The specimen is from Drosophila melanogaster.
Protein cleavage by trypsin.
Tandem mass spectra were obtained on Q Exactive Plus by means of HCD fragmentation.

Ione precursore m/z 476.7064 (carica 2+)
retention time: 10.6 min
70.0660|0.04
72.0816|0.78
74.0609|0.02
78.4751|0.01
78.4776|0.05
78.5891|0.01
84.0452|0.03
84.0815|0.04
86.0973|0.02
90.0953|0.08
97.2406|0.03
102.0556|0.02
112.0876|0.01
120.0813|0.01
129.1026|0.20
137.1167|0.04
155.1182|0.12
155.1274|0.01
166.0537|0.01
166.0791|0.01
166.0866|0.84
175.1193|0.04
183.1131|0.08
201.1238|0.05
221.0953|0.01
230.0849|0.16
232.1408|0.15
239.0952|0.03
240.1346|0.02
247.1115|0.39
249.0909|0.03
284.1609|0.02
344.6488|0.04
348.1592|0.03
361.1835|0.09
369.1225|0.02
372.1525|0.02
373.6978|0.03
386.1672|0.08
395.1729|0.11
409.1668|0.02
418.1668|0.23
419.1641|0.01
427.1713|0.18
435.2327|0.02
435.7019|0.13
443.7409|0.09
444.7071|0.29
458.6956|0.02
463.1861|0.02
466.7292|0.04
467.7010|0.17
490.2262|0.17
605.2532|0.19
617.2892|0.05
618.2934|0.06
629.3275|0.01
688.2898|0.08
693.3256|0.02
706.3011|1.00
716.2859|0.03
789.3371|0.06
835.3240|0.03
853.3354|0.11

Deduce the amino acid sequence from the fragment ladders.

The neutral mass of the precursor (m/z 476.7064, 2+) is 951.398 Da.

y ions read from the C-terminal end; the starting point is water plus a proton (19.018):
y1 175.1193: +156.1015 = R
y2 232.1408: +57.0215 = G
y3 361.1835: +129.0427 = E
y4 490.2262: +129.0427 = E
y5 605.2532: +115.0270 = D
y6 706.3011: +101.0479 = T
y7 853.3354: +147.0343 = M(+15.99)
How far from the last y ion to MH+? 99.07 = V

b series, read from the N-terminus, beginning at a proton (1.007):
b2 247.1115: +246.1042 = a gap that may be M(+15.99) + V (this step gives no order)
b3 348.1592: +101.0477 = T
b4 463.1861: +115.0269 = D

Record: peptide VM[Oxidation]TDEEGR, matched; mass 951.397 Da, calculated.

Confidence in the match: 0.99
Peak assignments: {"72.0816": "imm(V)", "74.0609": "imm(T)", "84.0452": "imm(E-18)", "102.0556": "imm(E)", "112.0876": "imm(R-17)", "175.1193": "y(1)", "183.1131": "b(2)-64", "221.0953": "int(M[Oxidation]T-28)", "232.1408": "y(2)", "247.1115": "b(2)", "249.0909": "int(M[Oxidation]T)", "284.1609": "b(3)-64", "344.6488": "y(6)-18(2+)", "348.1592": "b(3)", "361.1835": "y(3)", "395.1729": "y(7)-64(2+)", "418.1668": "y(7)-18(2+)", "427.1713": "y(7)(2+)", "444.7071": "parent-64(2+)", "463.1861": "b(4)", "467.7010": "parent-18(2+)", "490.2262": "y(4)", "605.2532": "y(5)", "688.2898": "y(6)-18", "706.3011": "y(6)", "789.3371": "y(7)-64", "835.3240": "y(7)-18", "853.3354": "y(7)"}